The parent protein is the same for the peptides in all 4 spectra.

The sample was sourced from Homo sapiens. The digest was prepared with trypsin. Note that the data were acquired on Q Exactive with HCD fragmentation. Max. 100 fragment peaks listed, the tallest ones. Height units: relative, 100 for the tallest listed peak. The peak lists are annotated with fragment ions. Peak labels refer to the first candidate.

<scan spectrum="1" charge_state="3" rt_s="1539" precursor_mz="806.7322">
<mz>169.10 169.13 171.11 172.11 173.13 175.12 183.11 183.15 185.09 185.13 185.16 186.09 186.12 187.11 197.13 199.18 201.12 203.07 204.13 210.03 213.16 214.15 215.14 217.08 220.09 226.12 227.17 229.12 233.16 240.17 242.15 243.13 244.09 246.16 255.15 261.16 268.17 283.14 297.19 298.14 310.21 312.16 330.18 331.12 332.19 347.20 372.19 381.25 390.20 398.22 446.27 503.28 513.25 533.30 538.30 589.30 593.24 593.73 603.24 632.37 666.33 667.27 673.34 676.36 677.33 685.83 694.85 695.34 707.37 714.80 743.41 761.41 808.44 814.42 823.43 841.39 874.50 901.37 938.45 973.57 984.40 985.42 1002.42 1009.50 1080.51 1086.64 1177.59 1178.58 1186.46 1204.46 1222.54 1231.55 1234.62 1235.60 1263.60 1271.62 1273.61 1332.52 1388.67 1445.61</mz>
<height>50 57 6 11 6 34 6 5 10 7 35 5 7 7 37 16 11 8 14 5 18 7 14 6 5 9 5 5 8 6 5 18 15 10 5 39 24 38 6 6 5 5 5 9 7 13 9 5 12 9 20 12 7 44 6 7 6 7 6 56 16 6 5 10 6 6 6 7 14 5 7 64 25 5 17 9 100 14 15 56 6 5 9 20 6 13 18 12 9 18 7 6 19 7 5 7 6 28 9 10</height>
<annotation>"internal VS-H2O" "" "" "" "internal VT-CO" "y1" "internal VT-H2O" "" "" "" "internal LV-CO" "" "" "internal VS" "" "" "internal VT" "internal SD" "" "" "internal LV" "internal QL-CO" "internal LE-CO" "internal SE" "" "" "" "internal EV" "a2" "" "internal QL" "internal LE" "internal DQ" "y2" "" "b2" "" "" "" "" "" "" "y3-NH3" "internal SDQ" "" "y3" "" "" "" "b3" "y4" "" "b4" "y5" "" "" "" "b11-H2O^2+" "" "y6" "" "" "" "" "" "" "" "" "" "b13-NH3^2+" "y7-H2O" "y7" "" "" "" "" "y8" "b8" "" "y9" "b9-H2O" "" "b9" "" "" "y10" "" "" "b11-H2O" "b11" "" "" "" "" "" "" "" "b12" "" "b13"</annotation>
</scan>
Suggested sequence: FIHDGSEDTSDQLVLEVSVTAR 99%

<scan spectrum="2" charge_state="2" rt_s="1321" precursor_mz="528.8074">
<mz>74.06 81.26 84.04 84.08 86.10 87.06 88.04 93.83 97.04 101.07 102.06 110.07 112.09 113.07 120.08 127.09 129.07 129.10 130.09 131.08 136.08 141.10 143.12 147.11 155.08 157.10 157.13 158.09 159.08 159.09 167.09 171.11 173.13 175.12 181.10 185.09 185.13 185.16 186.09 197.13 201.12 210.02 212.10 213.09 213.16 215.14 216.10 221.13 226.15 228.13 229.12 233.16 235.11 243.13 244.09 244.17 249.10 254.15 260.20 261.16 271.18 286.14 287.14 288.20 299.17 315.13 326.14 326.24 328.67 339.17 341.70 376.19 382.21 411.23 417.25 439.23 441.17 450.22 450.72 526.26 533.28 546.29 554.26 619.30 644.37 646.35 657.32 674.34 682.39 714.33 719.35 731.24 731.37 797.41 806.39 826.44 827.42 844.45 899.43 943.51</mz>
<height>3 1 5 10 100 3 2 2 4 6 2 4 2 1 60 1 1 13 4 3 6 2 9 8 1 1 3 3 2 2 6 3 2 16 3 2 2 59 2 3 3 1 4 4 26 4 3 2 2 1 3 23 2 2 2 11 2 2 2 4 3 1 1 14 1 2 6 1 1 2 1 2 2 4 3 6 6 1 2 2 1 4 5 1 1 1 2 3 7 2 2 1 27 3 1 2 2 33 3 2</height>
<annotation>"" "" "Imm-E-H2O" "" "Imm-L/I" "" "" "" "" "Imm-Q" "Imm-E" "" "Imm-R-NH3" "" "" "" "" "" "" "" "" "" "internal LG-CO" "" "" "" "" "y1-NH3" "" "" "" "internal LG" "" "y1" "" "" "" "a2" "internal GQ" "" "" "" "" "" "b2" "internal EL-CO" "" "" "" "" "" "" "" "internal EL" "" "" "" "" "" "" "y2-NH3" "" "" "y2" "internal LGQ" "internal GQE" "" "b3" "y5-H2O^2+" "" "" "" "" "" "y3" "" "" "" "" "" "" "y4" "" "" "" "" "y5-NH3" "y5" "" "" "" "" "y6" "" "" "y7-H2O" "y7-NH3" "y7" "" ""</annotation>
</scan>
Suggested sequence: LVLGQEELR 99%

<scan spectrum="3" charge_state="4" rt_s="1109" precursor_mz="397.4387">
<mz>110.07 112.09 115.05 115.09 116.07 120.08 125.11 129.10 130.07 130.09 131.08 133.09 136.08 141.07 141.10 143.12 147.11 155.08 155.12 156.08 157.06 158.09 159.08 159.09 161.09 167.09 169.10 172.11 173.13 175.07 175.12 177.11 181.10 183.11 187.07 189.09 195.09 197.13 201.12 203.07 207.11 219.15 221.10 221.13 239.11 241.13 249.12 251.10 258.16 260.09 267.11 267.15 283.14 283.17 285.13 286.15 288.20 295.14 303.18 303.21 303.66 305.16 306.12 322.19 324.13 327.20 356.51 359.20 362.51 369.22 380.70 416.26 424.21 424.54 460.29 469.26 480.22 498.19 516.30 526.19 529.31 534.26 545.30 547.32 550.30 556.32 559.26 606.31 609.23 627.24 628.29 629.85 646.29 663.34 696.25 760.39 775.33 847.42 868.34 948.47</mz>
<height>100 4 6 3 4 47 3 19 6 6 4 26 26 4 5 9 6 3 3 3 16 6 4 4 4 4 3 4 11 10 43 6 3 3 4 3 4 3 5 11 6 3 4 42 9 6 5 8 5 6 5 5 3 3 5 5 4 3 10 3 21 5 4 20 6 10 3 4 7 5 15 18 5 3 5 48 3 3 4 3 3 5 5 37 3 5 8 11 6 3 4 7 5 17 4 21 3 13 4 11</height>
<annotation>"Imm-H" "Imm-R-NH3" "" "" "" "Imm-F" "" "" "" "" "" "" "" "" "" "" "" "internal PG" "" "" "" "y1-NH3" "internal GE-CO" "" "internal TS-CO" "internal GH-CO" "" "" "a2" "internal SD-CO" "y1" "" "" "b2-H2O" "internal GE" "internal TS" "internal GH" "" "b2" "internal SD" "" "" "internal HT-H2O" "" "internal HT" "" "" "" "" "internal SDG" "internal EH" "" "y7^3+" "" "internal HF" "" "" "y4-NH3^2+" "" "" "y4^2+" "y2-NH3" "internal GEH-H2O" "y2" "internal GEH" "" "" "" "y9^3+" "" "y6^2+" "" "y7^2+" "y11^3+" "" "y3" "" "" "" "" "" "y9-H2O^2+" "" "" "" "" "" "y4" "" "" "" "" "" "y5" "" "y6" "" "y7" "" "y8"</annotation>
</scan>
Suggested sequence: LSDGEHTSPGHFFR 99%

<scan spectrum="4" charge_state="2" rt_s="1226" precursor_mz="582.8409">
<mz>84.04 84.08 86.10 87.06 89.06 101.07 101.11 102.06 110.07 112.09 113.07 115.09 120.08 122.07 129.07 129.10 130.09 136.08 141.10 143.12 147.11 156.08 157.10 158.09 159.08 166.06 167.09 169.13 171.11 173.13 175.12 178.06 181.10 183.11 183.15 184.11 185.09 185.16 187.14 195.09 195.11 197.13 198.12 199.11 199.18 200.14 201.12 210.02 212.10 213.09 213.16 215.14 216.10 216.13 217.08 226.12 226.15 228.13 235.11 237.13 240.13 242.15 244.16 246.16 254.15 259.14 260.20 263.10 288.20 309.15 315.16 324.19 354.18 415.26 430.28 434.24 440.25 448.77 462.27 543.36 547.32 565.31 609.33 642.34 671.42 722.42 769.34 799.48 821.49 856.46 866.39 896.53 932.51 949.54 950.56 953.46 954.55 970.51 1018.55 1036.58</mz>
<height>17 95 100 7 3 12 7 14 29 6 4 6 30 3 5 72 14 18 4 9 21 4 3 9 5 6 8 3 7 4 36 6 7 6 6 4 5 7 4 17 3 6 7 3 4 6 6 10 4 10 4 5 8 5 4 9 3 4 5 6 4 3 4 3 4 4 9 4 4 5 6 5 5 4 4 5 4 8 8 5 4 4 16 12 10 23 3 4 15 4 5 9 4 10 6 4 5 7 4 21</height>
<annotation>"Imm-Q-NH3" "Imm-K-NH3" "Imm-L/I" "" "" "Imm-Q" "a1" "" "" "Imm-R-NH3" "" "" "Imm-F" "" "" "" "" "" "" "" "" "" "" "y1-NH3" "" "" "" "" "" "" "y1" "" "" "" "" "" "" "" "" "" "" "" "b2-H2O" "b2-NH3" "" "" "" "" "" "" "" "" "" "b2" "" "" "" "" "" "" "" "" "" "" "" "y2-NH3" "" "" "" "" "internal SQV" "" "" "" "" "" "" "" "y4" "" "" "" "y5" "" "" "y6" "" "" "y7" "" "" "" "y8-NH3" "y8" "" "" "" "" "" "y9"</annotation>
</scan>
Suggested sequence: KSQVLFSVTR 99%

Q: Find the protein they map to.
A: Chondroitin sulfate proteoglycan 4 (CSPG4, Q6UVK1).